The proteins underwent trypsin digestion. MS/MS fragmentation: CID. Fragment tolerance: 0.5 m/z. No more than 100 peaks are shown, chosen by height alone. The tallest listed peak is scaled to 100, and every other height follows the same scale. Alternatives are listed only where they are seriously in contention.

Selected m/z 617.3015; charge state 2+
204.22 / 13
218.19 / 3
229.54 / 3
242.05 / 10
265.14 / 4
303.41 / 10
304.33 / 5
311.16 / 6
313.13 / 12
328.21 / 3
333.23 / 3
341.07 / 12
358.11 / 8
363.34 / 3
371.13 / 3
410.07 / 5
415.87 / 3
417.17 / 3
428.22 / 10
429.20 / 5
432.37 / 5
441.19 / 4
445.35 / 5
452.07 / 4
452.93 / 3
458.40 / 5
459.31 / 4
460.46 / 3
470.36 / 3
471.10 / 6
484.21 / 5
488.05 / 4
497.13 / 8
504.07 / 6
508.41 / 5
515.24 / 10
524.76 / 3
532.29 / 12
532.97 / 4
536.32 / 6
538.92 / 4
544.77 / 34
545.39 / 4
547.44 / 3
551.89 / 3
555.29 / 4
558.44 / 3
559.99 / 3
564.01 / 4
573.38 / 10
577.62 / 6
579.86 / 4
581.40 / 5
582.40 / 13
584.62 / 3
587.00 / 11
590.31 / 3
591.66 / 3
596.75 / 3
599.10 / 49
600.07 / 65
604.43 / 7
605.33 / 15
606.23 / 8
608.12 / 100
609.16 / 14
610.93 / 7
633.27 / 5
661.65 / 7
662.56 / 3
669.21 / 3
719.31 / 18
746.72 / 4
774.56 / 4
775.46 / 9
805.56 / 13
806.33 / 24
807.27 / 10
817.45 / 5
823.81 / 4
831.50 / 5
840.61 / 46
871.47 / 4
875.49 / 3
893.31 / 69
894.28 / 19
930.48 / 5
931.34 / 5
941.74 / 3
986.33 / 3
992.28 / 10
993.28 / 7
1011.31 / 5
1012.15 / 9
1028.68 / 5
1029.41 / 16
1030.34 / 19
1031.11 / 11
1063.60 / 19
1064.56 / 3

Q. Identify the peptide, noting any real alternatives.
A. VAAVSSGDDEVGK
Confidence: 99%
Next best: none close

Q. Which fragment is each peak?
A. 204.22: y2, 242.05: b3, 303.41: y3, 313.13: a4, 341.07: b4, 428.22: b5, 497.13: b6-H2O or y10 2+, 515.24: b6, 532.29: y11 2+, 608.12: p-H2O 2+, 669.21: b8-H2O, 719.31: y7, 806.33: y8, 807.27: y8 13C, 893.31: y9, 894.28: y9 13C, 931.34: b10, 992.28: y10, 993.28: y10 13C, 1030.34: b11, 1063.60: y11, 1064.56: y11 13C

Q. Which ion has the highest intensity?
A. The ion observed at m/z 608.12 is p-H2O 2+. It represents the whole peptide after loss of water.